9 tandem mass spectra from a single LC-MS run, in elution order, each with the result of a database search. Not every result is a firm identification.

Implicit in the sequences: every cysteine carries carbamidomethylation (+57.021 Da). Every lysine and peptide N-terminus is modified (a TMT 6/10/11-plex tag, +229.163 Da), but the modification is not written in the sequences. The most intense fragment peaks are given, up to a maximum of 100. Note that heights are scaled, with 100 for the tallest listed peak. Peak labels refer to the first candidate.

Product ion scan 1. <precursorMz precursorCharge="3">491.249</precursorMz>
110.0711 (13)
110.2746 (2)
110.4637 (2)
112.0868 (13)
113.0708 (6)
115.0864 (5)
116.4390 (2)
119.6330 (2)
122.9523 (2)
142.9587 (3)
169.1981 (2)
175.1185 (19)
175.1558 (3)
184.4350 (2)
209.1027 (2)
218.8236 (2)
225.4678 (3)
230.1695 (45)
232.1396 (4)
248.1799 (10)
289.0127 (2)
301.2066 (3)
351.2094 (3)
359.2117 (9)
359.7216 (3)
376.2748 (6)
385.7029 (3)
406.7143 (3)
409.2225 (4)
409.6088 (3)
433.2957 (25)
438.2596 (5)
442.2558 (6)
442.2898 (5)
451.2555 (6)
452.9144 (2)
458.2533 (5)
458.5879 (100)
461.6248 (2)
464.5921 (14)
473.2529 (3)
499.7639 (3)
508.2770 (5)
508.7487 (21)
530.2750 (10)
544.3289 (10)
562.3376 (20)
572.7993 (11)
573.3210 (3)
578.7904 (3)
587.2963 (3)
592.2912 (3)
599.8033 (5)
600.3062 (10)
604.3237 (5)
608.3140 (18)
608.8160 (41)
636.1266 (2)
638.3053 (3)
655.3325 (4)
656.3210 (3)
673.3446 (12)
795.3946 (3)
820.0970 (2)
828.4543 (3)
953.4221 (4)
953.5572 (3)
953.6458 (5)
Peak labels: 112.0868 -> immonium R-NH3 | 230.1695 -> whole tag | 351.2094 -> y4-NH3 2+ | 359.2117 -> b1 | 359.7216 -> y4 2+ | 376.2748 -> y1 | 406.7143 -> b6-H3PO4 2+ | 433.2957 -> y2 | 451.2555 -> y7-H3PO4 2+ | 458.5879 -> precursor-H3PO4 3+ | 473.2529 -> b2 | 508.2770 -> y8-H3PO4 2+ | 530.2750 -> b3 | 544.3289 -> y3-H2O | 562.3376 -> y3 | 587.2963 -> b4 | 656.3210 -> b5-H3PO4
Peptide matches: {"ENGGS(+79.97)REGK": "confident, 99%"}

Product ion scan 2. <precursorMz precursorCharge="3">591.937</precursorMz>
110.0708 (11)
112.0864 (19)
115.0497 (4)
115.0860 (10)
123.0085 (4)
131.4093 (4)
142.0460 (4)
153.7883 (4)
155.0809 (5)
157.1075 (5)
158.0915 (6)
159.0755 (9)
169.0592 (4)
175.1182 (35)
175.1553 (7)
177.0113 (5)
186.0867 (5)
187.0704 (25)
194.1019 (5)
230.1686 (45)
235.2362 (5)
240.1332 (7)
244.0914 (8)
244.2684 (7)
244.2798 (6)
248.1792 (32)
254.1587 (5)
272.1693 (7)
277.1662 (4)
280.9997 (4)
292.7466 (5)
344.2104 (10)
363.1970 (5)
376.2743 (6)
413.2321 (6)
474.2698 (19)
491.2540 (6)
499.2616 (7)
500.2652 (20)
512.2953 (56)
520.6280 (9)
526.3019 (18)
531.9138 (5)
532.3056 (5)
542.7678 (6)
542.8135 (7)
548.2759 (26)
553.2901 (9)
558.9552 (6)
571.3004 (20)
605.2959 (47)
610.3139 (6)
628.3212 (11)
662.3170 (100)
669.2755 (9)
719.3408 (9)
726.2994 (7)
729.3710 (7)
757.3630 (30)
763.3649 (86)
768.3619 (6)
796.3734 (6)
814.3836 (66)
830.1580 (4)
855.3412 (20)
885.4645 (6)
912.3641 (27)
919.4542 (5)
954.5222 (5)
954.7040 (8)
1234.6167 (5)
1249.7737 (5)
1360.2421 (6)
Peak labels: 112.0864 -> immonium R-NH3 | 115.0497 -> internal-GG | 157.1075 -> y1-H2O | 158.0915 -> y1-NH3 | 159.0755 -> internal-SA | 169.0592 -> internal-GE-H2O | 175.1182 -> y1 | 186.0867 -> internal-GGA | 187.0704 -> internal-GE | 230.1686 -> whole tag | 244.0914 -> internal-GEG | 344.2104 -> b1 | 363.1970 -> y3 | 413.2321 -> b2-H3PO4 | 491.2540 -> y5 | 500.2652 -> b3-H3PO4 | 548.2759 -> y6 | 571.3004 -> b4-H3PO4 | 605.2959 -> y7 | 628.3212 -> b5-H3PO4 | 662.3170 -> y8 | 669.2755 -> b4 | 726.2994 -> b5 | 757.3630 -> b6-H3PO4 | 763.3649 -> y9 | 814.3836 -> b7-H3PO4 | 855.3412 -> b6 | 912.3641 -> b7 | 919.4542 -> y11
Peptide matches: {"NS(+79.97)SAGEGVTGGGGATSR": "leaning, 75%", "NSS(+79.97)AGEGVTGGGGATSR": "doubtful, 25%"}
The peaks do not settle the modification site.

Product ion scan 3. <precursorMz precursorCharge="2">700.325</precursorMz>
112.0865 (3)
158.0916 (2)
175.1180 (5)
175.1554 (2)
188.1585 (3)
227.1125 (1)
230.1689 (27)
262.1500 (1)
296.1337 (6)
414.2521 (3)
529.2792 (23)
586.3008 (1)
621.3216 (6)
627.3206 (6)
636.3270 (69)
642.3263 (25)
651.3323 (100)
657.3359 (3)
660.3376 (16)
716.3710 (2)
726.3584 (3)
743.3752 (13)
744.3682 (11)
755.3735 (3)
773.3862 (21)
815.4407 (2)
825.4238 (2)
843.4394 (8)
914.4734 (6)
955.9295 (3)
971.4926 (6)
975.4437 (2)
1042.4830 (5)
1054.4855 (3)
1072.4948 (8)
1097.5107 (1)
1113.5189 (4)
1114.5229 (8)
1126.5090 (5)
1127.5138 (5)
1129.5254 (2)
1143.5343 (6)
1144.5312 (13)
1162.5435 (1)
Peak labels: 112.0865 -> immonium R-NH3 | 158.0916 -> y1-NH3 | 175.1180 -> y1 | 230.1689 -> whole tag | 262.1500 -> y2 | 414.2521 -> b2 | 529.2792 -> b3 | 586.3008 -> b4 | 651.3323 -> precursor-H3PO4 2+ | 657.3359 -> b5 | 716.3710 -> y8-H3PO4 | 726.3584 -> b6-H2O | 744.3682 -> b6 | 773.3862 -> y9-H3PO4 | 815.4407 -> a7 | 825.4238 -> b7-H2O | 843.4394 -> b7 | 914.4734 -> b8 | 971.4926 -> b9 | 975.4437 -> y11-H3PO4
Peptide matches: {"PSDGASVAGS(+79.97)SR": "fairly confident, 90%", "PSDGASVAGSS(+79.97)R": "doubtful, 10%"}
The peaks do not settle the modification site.

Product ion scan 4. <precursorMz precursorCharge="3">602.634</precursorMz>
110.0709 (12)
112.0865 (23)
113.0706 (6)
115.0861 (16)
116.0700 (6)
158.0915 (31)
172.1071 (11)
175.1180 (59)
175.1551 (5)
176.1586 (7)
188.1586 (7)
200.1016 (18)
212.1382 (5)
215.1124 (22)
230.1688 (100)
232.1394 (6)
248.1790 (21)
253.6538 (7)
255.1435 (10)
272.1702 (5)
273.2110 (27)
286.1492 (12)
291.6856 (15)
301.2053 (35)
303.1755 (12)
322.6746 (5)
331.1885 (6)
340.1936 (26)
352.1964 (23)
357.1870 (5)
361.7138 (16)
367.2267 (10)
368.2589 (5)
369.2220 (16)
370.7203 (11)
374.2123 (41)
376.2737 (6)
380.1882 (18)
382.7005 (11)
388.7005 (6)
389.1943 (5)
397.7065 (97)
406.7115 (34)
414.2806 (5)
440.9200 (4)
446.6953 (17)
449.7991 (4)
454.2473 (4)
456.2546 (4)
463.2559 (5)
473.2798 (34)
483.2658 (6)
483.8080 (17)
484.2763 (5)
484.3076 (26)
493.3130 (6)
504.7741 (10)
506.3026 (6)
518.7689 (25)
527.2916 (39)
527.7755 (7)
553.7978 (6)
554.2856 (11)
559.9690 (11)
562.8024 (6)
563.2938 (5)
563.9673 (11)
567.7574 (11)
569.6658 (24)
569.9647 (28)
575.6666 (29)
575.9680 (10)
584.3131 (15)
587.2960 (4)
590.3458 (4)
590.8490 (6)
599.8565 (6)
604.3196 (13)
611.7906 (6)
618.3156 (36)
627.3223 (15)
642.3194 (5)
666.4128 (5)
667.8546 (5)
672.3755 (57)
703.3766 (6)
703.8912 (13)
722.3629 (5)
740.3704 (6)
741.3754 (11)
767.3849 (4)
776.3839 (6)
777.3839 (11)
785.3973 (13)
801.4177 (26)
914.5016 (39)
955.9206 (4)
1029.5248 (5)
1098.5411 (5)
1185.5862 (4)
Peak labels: 110.0709 -> immonium H | 112.0865 -> immonium R-NH3 | 158.0915 -> y1-NH3 | 172.1071 -> internal-AQ-CO | 175.1180 -> y1 | 200.1016 -> internal-AQ | 215.1124 -> y2-NH3 | 230.1688 -> whole tag | 232.1394 -> y2 | 253.6538 -> b2-NH3 2+ | 286.1492 -> y3-NH3 | 303.1755 -> y3 | 340.1936 -> b4-H3PO4 2+ | 357.1870 -> y4-NH3 | 367.2267 -> b1 | 374.2123 -> y4 | 397.7065 -> b5-H3PO4 2+ | 446.6953 -> b5 2+ | 454.2473 -> b6-H3PO4 2+ | 456.2546 -> y5-NH3 | 473.2798 -> y5 | 506.3026 -> b2-NH3 | 518.7689 -> b7-H3PO4 2+ | 554.2856 -> b8-H3PO4 2+ | 567.7574 -> b7 2+ | 584.3131 -> y6-NH3 | 618.3156 -> b9-H3PO4 2+ | 667.8546 -> b10-H3PO4 2+ | 672.3755 -> y7 | 801.4177 -> y8 | 914.5016 -> y9 | 1029.5248 -> y10 | 1098.5411 -> y11-H3PO4 | 1185.5862 -> y12-H3PO4
Peptide matches: {"HRSS(+79.97)DLEAQVAAGR": "leaning, 75%", "HRS(+79.97)SDLEAQVAAGR": "doubtful, 25%"}
The peaks do not settle the modification site.

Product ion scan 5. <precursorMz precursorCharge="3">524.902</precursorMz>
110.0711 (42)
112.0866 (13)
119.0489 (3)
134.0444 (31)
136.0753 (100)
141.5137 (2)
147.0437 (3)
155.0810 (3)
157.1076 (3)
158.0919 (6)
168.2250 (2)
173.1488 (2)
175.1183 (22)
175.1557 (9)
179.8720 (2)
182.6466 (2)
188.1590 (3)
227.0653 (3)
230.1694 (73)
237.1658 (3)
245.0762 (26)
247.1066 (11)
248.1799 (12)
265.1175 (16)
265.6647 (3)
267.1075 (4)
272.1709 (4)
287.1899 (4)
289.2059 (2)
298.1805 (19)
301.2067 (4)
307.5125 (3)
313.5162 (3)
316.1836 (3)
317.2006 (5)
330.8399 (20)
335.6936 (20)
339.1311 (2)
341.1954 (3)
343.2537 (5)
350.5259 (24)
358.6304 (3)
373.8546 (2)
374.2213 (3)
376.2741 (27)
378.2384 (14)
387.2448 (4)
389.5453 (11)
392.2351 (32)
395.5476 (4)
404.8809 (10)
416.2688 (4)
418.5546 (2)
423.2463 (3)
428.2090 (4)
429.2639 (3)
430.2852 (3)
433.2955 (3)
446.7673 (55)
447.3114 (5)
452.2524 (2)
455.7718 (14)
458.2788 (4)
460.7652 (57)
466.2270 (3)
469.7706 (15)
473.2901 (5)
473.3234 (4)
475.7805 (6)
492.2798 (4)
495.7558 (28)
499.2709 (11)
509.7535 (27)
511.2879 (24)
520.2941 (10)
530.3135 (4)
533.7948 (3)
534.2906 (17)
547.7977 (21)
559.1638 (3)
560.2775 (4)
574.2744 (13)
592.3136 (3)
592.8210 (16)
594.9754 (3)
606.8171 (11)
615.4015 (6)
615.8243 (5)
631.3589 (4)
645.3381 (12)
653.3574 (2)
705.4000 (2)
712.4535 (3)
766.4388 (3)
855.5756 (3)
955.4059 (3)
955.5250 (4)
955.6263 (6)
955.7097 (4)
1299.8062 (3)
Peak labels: 110.0711 -> immonium H | 112.0866 -> immonium R-NH3 | 134.0444 -> y1 | 136.0753 -> immonium Y | 230.1694 -> whole tag | 245.0762 -> y2-H2O | 265.6647 -> b3 2+ | 289.2059 -> a1 | 317.2006 -> b1 | 335.6936 -> b5-H3PO4 2+ | 374.2213 -> b2 | 392.2351 -> b6-H3PO4 2+ | 460.7652 -> b7-H3PO4 2+ | 509.7535 -> b7 2+ | 574.2744 -> b8 2+ | 606.8171 -> b9-H3PO4 2+
Peptide matches: {"SGRAS(+79.97)LHEYED": "confident, 99%"}

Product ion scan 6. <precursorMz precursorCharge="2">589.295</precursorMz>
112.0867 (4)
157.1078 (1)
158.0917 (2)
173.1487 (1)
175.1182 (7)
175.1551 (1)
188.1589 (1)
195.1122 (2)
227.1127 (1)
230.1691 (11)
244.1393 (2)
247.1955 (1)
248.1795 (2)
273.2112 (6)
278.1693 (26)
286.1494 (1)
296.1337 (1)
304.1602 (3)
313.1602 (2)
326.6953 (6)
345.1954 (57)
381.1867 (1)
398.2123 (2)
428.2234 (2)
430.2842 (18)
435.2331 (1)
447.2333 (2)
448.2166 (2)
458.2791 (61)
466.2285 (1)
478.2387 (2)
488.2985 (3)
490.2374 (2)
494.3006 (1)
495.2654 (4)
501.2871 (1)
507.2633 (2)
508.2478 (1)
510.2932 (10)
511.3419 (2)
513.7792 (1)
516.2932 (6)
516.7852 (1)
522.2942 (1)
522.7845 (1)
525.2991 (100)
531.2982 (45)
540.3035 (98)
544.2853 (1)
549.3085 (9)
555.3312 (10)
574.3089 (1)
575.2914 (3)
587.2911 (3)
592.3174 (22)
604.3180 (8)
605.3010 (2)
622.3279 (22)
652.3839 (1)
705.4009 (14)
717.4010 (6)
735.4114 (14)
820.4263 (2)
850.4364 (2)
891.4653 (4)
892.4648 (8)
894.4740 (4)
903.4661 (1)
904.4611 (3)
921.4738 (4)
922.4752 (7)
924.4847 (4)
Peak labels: 112.0867 -> immonium R-NH3 | 157.1078 -> y1-H2O | 158.0917 -> y1-NH3 | 175.1182 -> y1 | 195.1122 -> internal-PP | 230.1691 -> whole tag | 244.1393 -> y2-H3PO4 | 345.1954 -> b1 | 428.2234 -> y4-H3PO4 | 430.2842 -> a2 | 458.2791 -> b2 | 540.3035 -> precursor-H3PO4 2+ | 555.3312 -> b3 | 622.3279 -> y6-H3PO4 | 652.3839 -> b4 | 735.4114 -> y7-H3PO4
Peptide matches: {"DIPPPSS(+79.97)R": "leaning, 80%", "DIPPPS(+79.97)SR": "doubtful, 15%"}
The peaks do not settle the modification site.

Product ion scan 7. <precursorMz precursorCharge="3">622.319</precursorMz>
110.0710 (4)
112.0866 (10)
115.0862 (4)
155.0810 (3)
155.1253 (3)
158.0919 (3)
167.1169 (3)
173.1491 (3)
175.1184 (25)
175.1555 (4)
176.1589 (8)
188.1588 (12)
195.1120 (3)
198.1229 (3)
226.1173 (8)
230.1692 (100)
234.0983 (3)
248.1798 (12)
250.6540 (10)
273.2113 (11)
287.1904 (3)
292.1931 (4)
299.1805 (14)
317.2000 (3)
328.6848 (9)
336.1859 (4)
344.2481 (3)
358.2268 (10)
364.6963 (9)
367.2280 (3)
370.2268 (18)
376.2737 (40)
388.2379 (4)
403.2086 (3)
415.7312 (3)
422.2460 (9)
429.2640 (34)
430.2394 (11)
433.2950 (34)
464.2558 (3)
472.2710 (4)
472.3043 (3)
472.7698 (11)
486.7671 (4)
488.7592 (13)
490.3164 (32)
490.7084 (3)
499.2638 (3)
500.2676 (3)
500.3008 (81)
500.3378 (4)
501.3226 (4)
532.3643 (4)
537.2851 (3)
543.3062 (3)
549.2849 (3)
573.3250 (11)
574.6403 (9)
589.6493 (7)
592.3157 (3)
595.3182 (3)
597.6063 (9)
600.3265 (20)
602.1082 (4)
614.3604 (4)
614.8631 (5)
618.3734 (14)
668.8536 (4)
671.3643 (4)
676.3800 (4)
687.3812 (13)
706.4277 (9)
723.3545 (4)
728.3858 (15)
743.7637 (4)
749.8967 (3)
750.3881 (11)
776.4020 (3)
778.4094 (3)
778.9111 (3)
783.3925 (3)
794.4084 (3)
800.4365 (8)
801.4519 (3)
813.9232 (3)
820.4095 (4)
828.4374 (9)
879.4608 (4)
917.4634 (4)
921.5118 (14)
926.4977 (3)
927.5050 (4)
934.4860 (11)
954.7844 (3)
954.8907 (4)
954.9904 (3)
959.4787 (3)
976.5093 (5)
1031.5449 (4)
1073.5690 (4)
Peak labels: 112.0866 -> immonium R-NH3 | 158.0919 -> y1-NH3 | 175.1184 -> y1 | 230.1692 -> whole tag | 328.6848 -> y5 2+ | 358.2268 -> b1 | 403.2086 -> y3 | 429.2640 -> b2 | 472.3043 -> a3 | 488.7592 -> y9-H3PO4 2+ | 500.3008 -> b3 | 537.2851 -> y10-H3PO4 2+ | 723.3545 -> b12-NH3 2+ | 879.4608 -> y8-H3PO4 | 976.5093 -> y9-H3PO4 | 1073.5690 -> y10-H3PO4
Peptide matches: {"QAAPPPPPGS(+79.97)PRPMR": "confident, 99%"}

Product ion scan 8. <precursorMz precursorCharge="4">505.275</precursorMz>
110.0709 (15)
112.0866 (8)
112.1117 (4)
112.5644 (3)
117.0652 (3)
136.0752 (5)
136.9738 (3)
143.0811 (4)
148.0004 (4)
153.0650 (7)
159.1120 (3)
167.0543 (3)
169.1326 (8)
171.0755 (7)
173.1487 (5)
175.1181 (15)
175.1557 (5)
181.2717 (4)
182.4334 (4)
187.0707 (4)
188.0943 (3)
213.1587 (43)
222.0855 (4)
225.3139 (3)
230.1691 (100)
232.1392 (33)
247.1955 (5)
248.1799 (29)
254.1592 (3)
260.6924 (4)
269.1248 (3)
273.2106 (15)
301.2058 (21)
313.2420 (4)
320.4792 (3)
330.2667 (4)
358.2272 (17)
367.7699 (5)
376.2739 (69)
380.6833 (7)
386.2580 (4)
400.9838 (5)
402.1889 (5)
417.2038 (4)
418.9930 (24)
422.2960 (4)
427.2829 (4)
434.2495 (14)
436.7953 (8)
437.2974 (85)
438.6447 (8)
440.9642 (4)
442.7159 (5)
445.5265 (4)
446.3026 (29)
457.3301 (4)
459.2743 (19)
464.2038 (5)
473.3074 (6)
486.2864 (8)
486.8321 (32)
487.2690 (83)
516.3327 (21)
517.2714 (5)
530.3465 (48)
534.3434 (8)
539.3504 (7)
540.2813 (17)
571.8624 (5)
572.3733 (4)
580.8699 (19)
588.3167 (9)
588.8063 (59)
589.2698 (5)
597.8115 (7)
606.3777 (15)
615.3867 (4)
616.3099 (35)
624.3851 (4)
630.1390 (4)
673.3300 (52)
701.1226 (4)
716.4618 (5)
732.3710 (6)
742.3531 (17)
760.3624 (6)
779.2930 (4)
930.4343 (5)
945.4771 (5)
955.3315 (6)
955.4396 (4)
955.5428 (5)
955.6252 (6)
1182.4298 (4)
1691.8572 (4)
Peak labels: 187.0707 -> internal-GE | 230.1691 -> whole tag | 273.2106 -> a1 | 301.2058 -> b1 | 358.2272 -> b2 | 376.2739 -> y1 | 437.2974 -> y4-H3PO4 2+ | 457.3301 -> internal-VK | 459.2743 -> a3 | 486.2864 -> y4 2+ | 486.8321 -> y5-H3PO4 2+ | 487.2690 -> b3 | 516.3327 -> y3-H3PO4 | 530.3465 -> y6-H3PO4 2+ | 580.8699 -> y7-H3PO4 2+ | 588.3167 -> a4 | 616.3099 -> b4 | 624.3851 -> y8-H3PO4 2+ | 673.3300 -> b5 | 732.3710 -> a6 | 742.3531 -> b6-H2O | 760.3624 -> b6 | 930.4343 -> b8-H2O
Peptide matches: {"AGEEGSTSVKS(+79.97)AK": "fairly confident, 95%"}

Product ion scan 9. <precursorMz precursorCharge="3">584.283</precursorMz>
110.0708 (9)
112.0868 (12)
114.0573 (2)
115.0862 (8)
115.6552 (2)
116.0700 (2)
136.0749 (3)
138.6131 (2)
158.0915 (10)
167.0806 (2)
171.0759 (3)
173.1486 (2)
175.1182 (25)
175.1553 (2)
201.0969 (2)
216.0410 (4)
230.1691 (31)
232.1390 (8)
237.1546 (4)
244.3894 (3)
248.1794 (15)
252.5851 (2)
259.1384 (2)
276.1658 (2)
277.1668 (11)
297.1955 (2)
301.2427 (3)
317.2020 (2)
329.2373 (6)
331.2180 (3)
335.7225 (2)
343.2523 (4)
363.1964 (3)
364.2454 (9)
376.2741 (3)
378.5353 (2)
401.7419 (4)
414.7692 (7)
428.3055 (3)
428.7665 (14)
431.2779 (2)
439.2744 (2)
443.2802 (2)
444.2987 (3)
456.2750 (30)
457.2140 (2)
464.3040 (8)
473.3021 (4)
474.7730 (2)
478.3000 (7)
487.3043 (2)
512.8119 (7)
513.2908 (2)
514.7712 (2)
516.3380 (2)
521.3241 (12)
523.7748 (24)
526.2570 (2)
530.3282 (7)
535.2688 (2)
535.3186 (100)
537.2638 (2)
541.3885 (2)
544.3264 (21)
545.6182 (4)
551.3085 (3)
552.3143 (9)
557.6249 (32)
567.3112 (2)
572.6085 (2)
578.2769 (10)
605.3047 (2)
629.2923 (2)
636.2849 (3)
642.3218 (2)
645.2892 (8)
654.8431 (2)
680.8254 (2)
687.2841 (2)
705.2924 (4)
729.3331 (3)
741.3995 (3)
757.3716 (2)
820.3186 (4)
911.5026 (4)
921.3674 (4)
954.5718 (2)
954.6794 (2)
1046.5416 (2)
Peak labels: 112.0868 -> immonium R-NH3 | 136.0749 -> immonium Y | 158.0915 -> y1-NH3 | 175.1182 -> y1 | 216.0410 -> immonium Y(ph) | 230.1691 -> whole tag | 237.1546 -> b2 2+ | 259.1384 -> y2-NH3 | 276.1658 -> y2 | 277.1668 -> b3-NH3 2+ | 317.2020 -> b1 | 363.1964 -> y3 | 456.2750 -> b2-NH3 | 473.3021 -> b2 | 514.7712 -> b7-H2O 2+ | 523.7748 -> b7 2+ | 578.2769 -> precursor-H2O 3+ | 636.2849 -> b8-H2O 2+ | 645.2892 -> b8 2+ | 687.2841 -> y5-H2O | 705.2924 -> y5 | 729.3331 -> b10-H2O 2+ | 820.3186 -> y6 | 921.3674 -> y7 | 1046.5416 -> b7
Peptide matches: {"SRPPYTDY(+79.97)VSTR": "confident, 99%"}

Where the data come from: The sample comes from Chlamydomonas reinhardtii. Conditions of this sample: method: TMT 6-plex, Q Exactive Plus. Proteins were digested with trypsin. Fragmented using HCD.